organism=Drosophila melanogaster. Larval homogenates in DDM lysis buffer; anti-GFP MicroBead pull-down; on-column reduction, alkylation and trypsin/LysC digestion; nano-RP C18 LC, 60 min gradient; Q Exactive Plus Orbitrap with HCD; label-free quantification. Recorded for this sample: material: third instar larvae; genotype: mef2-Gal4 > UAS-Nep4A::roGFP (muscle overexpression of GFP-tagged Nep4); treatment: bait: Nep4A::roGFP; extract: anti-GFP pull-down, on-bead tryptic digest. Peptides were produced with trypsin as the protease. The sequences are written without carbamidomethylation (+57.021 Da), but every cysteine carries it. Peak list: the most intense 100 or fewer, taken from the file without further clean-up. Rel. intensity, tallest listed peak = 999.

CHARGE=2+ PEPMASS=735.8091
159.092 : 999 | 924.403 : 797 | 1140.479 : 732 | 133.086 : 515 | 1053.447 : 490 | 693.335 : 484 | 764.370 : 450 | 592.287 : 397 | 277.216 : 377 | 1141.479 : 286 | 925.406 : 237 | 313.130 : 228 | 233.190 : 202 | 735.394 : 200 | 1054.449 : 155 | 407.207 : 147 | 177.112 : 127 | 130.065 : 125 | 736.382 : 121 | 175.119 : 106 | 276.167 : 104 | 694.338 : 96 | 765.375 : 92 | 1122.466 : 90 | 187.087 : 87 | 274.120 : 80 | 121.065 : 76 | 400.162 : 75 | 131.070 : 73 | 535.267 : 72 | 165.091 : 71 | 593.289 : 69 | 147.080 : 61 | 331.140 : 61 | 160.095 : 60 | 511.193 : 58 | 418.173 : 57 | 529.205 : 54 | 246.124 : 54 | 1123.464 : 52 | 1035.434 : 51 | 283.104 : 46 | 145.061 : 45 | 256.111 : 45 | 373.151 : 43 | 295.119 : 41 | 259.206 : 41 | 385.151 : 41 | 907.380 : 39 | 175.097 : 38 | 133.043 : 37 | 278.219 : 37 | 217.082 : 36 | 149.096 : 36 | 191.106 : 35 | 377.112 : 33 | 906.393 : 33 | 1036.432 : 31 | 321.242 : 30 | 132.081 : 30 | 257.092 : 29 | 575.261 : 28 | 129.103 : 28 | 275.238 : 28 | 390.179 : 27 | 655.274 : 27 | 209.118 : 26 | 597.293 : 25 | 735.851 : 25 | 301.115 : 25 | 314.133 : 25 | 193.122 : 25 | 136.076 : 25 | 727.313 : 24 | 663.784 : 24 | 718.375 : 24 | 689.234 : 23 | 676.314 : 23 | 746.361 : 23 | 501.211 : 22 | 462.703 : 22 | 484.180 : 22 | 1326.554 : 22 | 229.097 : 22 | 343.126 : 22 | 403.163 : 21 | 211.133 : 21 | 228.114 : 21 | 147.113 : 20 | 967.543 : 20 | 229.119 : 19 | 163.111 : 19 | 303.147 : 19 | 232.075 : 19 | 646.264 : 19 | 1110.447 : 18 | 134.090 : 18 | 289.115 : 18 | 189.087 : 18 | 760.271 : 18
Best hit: GSWSECATGQMTR
Assignment confidence: secure, 99%
PTMs: only the fixed ones
Formula: C58H91N19O22S2
Precursor error: +0.6 ppm
Cleavages seen: 11 of 12
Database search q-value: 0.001
Precursor neutral mass: 1469.604 Da
Residues the ladder does not order: G1-S2
Fragment assignments: 133.04 Imm-C(cam); 145.06 b2; 159.09 Imm-W; 160.10 Imm-W isotope; 175.12 y1; 189.09 internal SE-CO; 217.08 internal SE; 232.08 internal CA; 246.12 internal SW-CO; 274.12 internal SW; 276.17 y2; 303.15 a3; 313.13 b3-H2O; 314.13 b3-H2O isotope; 331.14 b3; 377.11 internal SEC; 385.15 internal WSE-H2O; 390.18 y3-NH3; 400.16 b4-H2O; 403.16 internal WSE; 407.21 y3; 418.17 b4; 462.70 y8^2; 529.21 b5-H2O; 535.27 y4; 575.26 y5-NH3; 592.29 y5; 593.29 y5 isotope; 655.27 y11-NH3^2; 663.78 y11^2; 676.31 y6-NH3; 689.23 b6-H2O; 693.34 y6; 694.34 y6 isotope; 746.36 y7-H2O; 760.27 b7-H2O; 764.37 y7; 765.38 y7 isotope; 906.39 y8-H2O; 907.38 y8-NH3; 924.40 y8; 925.41 y8 isotope; 1035.43 y9-H2O; 1036.43 y9-H2O isotope; 1053.45 y9; 1054.45 y9 isotope; 1122.47 y10-H2O; 1123.46 y10-H2O isotope; 1140.48 y10; 1141.48 y10 isotope; 1326.55 y11